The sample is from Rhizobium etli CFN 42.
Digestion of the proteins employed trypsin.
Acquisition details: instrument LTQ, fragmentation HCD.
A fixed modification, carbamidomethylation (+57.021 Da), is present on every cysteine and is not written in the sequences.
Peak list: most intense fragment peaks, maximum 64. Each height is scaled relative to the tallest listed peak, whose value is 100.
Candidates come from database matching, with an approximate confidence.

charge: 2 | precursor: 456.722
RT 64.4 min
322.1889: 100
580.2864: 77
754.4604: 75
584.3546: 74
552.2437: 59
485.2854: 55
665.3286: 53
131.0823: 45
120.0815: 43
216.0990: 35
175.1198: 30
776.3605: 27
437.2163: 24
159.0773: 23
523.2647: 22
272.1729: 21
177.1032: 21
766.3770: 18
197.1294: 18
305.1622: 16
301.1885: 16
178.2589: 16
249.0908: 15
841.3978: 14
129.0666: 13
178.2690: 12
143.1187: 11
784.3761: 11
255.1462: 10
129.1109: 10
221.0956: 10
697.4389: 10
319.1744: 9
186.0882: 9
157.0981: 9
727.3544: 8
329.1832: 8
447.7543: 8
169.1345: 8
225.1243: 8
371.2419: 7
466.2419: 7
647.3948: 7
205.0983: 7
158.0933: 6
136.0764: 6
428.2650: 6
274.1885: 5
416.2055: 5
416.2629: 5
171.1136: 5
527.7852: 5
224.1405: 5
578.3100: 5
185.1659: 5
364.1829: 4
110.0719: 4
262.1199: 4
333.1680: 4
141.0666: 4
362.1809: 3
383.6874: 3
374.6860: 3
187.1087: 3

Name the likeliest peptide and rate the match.
* AGGFGGFGSR: 0.99

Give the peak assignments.
- 175.12: y1
- 319.17: y3
- 466.24: y4
- 523.26: y5
- 580.29: y6
- 727.35: y7
- 364.18: y7^2+
- 784.38: y8
- 841.40: y9
- 129.07: b2
- 186.09: b3
- 383.69: y8-H2O^2+
- 158.09: a3
- 262.12: internal GGF
- 120.08: F immonium